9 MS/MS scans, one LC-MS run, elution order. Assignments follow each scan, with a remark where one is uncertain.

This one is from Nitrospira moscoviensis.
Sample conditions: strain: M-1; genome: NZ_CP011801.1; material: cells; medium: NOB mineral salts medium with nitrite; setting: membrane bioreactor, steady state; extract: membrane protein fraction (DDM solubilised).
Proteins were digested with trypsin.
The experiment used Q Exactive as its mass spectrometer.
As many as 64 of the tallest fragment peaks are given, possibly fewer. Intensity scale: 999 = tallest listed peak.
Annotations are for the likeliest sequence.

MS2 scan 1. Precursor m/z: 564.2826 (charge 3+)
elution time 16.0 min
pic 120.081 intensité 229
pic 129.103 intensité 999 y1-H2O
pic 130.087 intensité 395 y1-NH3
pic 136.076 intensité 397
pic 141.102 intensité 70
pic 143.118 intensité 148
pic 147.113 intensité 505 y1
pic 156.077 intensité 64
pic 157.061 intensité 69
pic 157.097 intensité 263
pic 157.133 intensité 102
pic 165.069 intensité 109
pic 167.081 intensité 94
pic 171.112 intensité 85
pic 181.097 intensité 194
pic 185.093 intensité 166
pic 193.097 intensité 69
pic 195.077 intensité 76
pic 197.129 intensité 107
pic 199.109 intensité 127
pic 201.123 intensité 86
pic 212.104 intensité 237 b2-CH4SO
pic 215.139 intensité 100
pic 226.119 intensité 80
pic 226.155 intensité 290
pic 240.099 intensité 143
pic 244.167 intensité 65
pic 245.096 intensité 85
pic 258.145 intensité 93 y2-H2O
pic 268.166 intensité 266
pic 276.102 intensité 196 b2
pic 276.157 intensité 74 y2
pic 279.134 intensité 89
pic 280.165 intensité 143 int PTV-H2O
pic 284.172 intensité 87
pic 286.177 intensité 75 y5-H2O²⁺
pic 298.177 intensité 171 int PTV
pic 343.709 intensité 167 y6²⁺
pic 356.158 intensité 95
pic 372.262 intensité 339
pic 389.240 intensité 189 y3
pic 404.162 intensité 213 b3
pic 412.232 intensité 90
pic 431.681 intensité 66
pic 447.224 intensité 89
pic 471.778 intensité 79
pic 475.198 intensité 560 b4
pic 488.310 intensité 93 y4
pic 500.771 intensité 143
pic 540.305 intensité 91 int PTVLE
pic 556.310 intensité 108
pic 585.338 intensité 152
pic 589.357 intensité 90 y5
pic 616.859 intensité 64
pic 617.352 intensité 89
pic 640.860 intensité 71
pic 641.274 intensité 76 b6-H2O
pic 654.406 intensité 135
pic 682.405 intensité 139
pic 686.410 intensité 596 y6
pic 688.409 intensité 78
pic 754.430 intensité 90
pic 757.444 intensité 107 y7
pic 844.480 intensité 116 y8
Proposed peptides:
1. M(ox)QQAPSTSSAPTVLEK | 0.99

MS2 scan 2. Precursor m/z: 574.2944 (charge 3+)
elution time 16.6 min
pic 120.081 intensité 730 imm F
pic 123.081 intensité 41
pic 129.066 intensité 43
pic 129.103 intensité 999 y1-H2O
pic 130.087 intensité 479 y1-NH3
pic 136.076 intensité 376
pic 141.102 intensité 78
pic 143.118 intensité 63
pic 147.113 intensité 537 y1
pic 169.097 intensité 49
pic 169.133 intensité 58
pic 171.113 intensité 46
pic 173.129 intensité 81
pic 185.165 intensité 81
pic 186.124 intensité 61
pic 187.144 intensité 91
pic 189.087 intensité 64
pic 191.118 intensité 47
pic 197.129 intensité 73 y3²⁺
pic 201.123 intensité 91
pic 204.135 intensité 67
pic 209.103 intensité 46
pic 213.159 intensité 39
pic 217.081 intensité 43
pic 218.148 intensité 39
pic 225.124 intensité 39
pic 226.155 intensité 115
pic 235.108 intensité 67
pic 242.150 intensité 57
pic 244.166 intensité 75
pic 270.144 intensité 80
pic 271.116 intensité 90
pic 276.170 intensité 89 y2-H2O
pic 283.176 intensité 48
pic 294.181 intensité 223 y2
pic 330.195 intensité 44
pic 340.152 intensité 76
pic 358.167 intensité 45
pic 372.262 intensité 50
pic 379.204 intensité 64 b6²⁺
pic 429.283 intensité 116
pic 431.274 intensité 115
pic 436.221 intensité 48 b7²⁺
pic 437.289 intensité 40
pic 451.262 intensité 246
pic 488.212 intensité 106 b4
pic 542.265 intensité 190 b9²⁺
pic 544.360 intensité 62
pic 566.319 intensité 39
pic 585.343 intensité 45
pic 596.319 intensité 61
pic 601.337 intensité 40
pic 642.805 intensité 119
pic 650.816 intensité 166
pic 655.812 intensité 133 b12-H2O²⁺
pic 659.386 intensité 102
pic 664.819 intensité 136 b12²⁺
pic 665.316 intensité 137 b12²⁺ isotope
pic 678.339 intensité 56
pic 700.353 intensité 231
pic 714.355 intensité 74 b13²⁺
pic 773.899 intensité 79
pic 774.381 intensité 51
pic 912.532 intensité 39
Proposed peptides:
1. (fo)-RSSEIRNPDGSTVFK | 0.70
2. RS(fo)SEIRNPDGSTVFK | 0.05
3. RSS(fo)EIRNPDGSTVFK | 0.05
4. another sequence or form | 0.20
The peaks do not settle the modification site.

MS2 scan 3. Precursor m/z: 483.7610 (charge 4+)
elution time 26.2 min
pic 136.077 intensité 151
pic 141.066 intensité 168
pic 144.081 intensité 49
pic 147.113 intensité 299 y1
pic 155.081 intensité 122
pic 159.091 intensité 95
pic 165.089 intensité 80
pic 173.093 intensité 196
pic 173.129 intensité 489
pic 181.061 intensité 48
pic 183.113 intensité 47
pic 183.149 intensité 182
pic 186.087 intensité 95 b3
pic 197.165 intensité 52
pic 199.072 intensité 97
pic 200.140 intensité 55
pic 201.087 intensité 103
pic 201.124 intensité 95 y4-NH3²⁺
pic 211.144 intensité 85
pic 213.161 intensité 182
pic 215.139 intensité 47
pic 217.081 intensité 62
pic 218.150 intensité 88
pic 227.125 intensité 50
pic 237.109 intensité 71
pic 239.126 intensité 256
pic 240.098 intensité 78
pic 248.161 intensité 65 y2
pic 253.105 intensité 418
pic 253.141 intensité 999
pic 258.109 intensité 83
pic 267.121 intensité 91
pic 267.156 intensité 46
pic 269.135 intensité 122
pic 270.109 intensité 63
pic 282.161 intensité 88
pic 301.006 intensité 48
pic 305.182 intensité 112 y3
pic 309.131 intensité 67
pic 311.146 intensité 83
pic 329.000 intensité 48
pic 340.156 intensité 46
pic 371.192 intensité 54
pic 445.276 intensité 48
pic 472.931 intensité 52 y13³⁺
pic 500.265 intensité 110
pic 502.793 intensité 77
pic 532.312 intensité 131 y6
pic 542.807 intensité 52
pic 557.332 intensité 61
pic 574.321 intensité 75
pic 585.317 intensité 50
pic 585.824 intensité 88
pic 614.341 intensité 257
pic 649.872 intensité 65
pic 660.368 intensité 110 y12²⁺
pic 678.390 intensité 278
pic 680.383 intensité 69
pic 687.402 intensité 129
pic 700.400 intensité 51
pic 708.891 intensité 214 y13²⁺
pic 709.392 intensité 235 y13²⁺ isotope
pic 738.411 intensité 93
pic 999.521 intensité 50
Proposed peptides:
1. GGAESLPLSRFHFGGIGTK with an M+1 precursor | 0.90

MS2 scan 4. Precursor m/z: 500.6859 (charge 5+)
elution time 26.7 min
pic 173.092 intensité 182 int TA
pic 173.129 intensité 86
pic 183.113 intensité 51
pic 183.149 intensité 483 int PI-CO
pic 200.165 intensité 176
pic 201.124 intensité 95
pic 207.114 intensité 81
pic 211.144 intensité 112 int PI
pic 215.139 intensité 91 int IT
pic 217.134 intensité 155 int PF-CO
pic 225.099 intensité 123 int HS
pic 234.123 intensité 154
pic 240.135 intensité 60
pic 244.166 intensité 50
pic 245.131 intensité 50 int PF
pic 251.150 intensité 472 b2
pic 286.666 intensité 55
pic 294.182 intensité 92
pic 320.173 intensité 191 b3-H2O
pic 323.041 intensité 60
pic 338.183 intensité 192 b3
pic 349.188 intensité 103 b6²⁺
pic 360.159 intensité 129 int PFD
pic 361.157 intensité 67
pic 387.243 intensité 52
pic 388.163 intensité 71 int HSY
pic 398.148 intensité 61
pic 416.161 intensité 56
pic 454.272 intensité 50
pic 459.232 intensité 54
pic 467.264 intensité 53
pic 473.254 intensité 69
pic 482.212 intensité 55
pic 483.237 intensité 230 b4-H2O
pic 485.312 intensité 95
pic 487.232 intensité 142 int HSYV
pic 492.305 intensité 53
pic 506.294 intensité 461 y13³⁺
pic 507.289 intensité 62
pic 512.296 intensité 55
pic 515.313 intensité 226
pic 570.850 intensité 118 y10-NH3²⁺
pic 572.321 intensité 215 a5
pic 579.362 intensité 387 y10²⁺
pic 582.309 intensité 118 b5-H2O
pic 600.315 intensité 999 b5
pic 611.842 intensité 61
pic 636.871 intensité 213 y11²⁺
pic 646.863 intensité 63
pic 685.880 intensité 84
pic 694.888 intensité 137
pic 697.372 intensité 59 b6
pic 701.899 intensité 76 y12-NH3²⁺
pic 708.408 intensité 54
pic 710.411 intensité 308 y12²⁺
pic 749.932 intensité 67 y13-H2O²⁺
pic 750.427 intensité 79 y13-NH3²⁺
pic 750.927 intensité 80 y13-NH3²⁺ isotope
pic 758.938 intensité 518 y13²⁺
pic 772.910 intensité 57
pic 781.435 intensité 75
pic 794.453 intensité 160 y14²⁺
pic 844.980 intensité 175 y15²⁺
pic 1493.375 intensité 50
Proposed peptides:
1. IHSYVPITAPFDSRVIARNLTK with an M+1 precursor | 0.90

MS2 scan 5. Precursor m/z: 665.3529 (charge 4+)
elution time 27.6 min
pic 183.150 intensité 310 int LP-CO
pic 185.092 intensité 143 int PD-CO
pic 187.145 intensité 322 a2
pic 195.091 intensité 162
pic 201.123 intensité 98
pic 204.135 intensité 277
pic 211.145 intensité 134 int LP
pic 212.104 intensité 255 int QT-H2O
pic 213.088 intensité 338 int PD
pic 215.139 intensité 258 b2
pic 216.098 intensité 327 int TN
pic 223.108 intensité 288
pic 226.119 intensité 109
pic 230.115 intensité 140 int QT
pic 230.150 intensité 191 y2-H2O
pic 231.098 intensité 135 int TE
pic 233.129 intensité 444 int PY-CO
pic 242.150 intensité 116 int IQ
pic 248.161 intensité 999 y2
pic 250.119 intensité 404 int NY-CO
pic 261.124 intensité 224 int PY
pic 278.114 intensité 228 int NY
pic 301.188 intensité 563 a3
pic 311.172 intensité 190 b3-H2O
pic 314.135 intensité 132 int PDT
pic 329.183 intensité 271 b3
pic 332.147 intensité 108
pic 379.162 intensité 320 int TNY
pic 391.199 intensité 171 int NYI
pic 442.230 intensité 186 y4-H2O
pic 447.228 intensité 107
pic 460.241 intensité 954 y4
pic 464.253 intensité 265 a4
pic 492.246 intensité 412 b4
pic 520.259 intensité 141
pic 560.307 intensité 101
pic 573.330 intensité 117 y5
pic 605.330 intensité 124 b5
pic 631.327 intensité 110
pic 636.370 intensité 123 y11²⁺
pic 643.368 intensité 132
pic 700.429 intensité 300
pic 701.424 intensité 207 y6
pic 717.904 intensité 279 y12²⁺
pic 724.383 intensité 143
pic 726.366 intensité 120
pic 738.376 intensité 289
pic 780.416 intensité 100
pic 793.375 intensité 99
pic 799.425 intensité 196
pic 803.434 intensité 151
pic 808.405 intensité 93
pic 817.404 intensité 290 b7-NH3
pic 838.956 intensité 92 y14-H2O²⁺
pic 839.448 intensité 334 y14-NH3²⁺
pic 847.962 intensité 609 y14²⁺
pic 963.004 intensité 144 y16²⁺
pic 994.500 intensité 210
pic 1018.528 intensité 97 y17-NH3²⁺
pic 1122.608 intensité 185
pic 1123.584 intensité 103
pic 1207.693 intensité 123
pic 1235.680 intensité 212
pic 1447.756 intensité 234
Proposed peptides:
1. ITNYIQTEPYYSVRIDKLPDTK with an M+1 precursor | 0.95

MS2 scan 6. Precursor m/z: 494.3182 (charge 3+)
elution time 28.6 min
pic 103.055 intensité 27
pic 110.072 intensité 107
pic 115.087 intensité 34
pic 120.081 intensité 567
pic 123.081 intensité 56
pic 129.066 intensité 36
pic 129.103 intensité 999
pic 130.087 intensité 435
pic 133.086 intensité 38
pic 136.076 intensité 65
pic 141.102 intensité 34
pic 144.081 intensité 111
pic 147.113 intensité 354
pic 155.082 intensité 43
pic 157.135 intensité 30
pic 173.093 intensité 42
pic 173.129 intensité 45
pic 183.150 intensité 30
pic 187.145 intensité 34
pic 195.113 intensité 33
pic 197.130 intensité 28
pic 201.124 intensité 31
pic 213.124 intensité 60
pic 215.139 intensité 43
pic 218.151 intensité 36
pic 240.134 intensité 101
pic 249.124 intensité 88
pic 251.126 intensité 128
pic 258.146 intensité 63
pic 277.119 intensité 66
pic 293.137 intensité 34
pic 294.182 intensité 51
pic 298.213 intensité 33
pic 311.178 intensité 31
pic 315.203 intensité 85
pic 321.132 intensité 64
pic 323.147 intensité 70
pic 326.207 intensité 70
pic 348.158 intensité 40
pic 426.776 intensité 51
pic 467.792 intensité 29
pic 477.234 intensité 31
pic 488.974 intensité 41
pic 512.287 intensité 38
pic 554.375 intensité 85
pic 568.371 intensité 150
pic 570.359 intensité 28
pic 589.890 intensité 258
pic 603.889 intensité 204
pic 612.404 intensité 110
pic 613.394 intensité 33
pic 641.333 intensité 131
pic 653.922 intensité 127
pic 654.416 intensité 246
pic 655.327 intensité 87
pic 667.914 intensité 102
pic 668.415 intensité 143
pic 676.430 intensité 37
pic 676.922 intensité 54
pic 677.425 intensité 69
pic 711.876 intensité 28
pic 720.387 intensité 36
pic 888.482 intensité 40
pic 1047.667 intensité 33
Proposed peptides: unidentified

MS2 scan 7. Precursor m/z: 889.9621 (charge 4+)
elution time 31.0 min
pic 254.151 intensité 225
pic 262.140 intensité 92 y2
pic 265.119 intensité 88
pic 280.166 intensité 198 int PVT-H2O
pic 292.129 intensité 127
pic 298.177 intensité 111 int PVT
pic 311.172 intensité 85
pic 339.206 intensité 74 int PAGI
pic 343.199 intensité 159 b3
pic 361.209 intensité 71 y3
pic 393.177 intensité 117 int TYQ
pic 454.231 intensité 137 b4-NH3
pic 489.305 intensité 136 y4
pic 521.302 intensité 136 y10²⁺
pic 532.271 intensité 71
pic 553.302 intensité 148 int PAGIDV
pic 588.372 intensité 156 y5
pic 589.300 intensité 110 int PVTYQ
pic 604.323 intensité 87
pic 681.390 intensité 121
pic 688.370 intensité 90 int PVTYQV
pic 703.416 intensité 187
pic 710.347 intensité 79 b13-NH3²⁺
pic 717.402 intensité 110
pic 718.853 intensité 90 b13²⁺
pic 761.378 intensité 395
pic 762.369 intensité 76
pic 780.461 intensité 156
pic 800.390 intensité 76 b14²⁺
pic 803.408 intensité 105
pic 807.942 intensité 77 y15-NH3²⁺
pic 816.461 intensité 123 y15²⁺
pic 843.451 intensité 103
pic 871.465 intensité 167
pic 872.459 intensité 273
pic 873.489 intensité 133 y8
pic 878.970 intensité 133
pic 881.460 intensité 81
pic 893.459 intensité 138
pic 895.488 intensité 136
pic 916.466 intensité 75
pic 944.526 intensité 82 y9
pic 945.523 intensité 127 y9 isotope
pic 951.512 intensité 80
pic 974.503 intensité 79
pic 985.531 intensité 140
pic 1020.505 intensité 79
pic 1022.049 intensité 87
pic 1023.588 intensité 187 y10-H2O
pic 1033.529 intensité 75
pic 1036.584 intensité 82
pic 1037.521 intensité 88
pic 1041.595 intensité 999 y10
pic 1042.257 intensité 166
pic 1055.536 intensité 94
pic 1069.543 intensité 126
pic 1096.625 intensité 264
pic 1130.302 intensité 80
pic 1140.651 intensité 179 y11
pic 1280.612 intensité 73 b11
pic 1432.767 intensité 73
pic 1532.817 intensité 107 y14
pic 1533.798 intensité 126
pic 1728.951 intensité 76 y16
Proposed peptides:
1. TQIQGRTM(ox)SFNVGYIN(deam)PVTYQVPAGIDVKVDK with an M+1 precursor | 0.65
2. TQIQGRTM(ox)SFNVGYINPVTYQVPAGIDVKVDK with an M+2 precursor | 0.15
3. TQIQGRTM(ox)SFNVGYINPVTYQ(deam)VPAGIDVKVDK with an M+1 precursor | 0.10
The 1 Da shift has two readings: isotope or deamidation.

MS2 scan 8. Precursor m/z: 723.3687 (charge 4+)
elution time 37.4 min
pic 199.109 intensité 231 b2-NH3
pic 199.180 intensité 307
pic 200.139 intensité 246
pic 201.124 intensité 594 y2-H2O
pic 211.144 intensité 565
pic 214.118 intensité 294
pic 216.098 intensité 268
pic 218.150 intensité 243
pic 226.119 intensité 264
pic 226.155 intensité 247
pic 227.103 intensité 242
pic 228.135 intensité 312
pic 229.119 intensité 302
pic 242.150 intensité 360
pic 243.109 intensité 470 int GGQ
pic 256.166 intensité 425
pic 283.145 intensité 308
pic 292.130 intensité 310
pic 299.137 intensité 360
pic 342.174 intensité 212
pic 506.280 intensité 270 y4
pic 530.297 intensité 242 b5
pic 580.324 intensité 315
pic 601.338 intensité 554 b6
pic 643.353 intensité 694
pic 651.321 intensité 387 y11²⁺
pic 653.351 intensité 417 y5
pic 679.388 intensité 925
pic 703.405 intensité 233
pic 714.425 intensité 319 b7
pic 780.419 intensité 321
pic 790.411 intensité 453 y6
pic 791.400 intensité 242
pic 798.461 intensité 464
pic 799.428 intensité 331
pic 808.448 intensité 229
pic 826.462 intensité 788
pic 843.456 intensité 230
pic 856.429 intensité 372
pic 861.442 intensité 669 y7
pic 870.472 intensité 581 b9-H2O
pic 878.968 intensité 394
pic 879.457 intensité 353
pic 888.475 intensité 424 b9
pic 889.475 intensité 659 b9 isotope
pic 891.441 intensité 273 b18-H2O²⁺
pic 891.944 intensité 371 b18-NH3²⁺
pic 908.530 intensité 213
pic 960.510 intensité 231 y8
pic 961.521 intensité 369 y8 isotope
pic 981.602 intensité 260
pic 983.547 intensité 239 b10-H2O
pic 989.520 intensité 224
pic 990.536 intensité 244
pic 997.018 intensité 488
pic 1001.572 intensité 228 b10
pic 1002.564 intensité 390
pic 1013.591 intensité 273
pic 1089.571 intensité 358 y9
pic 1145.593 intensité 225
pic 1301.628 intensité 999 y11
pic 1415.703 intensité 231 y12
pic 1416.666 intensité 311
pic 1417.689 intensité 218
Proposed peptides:
1. KSTNVALSSIMGGQVNPDEVAHFMRSI with an M+2 precursor | 0.75
2. KSTNVALSSIMGGQVN(deam)PDEVAHFMRSI with an M+1 precursor | 0.15
The 1 Da shift has two readings: isotope or deamidation.

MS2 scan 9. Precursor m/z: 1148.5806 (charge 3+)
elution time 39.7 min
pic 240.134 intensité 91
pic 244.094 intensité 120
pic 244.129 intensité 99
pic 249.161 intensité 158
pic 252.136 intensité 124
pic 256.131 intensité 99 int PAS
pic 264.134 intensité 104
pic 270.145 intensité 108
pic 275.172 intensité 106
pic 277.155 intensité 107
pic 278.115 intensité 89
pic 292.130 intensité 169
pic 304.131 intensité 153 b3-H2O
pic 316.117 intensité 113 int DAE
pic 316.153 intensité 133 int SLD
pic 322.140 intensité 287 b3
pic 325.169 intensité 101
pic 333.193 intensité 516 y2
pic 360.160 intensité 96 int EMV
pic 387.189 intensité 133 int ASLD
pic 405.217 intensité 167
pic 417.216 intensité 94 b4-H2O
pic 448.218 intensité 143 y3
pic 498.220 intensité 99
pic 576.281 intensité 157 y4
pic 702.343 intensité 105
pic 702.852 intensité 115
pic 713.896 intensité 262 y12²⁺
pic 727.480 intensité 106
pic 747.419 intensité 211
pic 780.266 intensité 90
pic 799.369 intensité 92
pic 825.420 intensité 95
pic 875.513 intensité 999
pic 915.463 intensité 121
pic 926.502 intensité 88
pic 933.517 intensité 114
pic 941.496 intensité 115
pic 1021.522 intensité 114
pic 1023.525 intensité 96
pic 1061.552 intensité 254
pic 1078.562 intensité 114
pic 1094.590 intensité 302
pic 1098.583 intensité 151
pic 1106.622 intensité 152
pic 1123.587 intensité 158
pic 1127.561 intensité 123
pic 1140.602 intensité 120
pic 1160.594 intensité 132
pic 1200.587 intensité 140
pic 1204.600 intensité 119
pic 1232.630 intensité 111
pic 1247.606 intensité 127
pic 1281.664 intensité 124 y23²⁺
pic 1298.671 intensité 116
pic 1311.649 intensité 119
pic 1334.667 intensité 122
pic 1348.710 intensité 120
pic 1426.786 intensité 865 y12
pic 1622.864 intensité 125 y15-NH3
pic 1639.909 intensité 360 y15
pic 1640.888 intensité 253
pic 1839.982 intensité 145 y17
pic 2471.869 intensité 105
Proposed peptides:
1. YASLDAEMVANYFQSLGGVPASNVRLLQDWK with an M+1 precursor | 0.85
2. YASLDAEMVAN(deam)YFQSLGGVPASNVRLLQDWK | 0.05
The 1 Da shift has two readings: isotope or deamidation.